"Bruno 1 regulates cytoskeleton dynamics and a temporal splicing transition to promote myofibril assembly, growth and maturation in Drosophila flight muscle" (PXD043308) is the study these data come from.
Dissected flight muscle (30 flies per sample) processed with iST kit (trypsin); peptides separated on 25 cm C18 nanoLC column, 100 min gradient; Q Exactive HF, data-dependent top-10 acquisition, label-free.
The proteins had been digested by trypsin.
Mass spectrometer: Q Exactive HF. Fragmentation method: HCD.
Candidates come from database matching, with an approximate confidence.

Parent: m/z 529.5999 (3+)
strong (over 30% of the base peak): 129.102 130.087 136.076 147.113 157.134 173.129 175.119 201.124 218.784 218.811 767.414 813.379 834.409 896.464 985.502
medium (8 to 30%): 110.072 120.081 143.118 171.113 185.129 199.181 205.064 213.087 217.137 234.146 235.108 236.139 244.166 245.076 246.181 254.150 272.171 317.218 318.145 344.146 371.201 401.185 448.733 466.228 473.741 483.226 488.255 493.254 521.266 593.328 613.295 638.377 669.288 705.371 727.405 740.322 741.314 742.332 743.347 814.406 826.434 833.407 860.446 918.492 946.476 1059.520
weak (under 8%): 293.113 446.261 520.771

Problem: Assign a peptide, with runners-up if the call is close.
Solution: ALEDVYEENHLVR [99%]

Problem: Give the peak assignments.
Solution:
110.072: imm. H
136.076: imm. Y
157.134: a2
175.119: y1
185.129: b2
344.146: internal-EDV
448.733: y7(2+)
521.266: y8-18(2+)
638.377: y5
767.414: y6
896.464: y7
1059.520: y8

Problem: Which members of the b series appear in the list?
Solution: b2.